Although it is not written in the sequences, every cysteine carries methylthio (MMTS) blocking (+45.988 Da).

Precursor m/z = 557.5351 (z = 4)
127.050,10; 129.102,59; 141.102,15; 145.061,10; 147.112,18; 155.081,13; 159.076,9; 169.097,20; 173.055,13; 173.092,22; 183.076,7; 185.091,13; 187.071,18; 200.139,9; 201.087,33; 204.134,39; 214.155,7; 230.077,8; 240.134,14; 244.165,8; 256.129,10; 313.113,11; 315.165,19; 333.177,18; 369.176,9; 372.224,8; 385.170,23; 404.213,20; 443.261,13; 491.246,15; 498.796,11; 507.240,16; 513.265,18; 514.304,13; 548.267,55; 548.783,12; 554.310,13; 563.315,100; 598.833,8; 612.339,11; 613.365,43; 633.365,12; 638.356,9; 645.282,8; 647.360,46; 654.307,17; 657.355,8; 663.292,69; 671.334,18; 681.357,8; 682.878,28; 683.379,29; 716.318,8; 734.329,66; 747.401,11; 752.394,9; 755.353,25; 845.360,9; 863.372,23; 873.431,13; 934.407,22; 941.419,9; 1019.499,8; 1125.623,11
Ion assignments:
127.050 → int GS-H2O
129.102 → y1-H2O
141.102 → int PA-CO
145.061 → int GS
147.112 → y1
155.081 → int AT-H2O
159.076 → int SA
169.097 → int PA
173.055 → int N(+0.98)G
173.092 → int AT
183.076 → int AE-H2O
185.091 → int PS
187.071 → int AN(+0.98)
200.139 → b2
201.087 → int AE
204.134 → y2
240.134 → int PAA
256.129 → int PSA
315.165 → y3-H2O
333.177 → y3
369.176 → int AEPA
372.224 → b4
385.170 → int PSAE
404.213 → y4
443.261 → b5
491.246 → y5
498.796 → b11++
548.267 → y6
554.310 → b12-H2O++
563.315 → b12++
613.365 → b7
638.356 → b14-H2O++
645.282 → y7-H2O
647.360 → b14++
663.292 → y7
682.878 → b15++
683.379 → b15++ iso1
716.318 → y8-H2O
734.329 → y8
747.401 → b16++
845.360 → y9-H2O
863.372 → y9
934.407 → y10
1125.623 → b12
Peptide matches:
* KATAAAVKPSAEPAAEAN(+0.98)GSAEGK 99%
Molecular formula: C93H155N27O36
From protein: Clu domain-containing protein (Mp_6g08800, A0AAF6BQ08)
Residues: 1446-1469
Organism: Marchantia polymorpha
Residues whose order the peaks leave open: K1-A2, T3-A4, A6-V7, K8-A11, P13-A14

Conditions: Sample organism: Marchantia polymorpha. The protein sample was treated with trypsin for digestion. Spectra were acquired by HCD fragmentation; the instrument was Orbitrap Exploris 480.